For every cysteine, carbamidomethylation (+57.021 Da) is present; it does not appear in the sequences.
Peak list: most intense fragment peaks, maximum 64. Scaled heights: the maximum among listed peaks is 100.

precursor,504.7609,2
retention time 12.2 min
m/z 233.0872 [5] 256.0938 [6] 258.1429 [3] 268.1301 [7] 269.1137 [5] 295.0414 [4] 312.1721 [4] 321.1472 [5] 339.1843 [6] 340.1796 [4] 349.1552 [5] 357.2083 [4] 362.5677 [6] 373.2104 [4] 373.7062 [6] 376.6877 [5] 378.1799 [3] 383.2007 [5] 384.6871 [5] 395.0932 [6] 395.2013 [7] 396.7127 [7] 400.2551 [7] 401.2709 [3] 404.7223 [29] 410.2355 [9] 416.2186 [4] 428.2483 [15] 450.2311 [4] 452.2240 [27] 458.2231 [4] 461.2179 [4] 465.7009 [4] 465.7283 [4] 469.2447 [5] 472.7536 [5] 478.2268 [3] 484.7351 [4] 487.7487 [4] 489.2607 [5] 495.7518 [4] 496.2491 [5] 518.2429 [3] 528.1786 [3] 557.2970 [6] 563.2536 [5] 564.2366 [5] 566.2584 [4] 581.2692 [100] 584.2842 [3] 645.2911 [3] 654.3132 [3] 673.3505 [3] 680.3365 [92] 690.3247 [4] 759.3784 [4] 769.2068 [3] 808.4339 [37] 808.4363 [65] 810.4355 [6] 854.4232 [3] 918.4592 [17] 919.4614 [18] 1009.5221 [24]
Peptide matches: {"AEKVEGGYR": 0.99}
Calculated monoisotopic mass: 1007.5036 Da
Precursor mass error: +3.6 ppm
Share of listed intensity explained: 56%
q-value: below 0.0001
Matched peaks: 581.2692 = y5+; 680.3365 = y6+; 808.4339 = y7+; 404.7223 = y7++; 452.2240 = y4+; 919.4614 = y8-H2O+; 428.2483 = b4+; 410.2355 = b4-H2O+; 395.2013 = y3+; 400.2551 = a4+; 557.2970 = b5+; 563.2536 = y5-H2O+; 469.2447 = y8++; 496.2491 = precursor-NH3++; 564.2366 = y5-NH3+; 495.7518 = precursor-H2O++; 378.1799 = y3-NH3+; 654.3132 = b7-NH3+; 258.1429 = internal EK

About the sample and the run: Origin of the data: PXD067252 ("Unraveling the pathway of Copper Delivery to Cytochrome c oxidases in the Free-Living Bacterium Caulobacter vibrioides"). The sample derives from Caulobacter vibrioides NA1000. Sample conditions: strain: NA1000; material: whole cells. Proteolysis: trypsin. What were the spectra measured on? timsTOF Pro.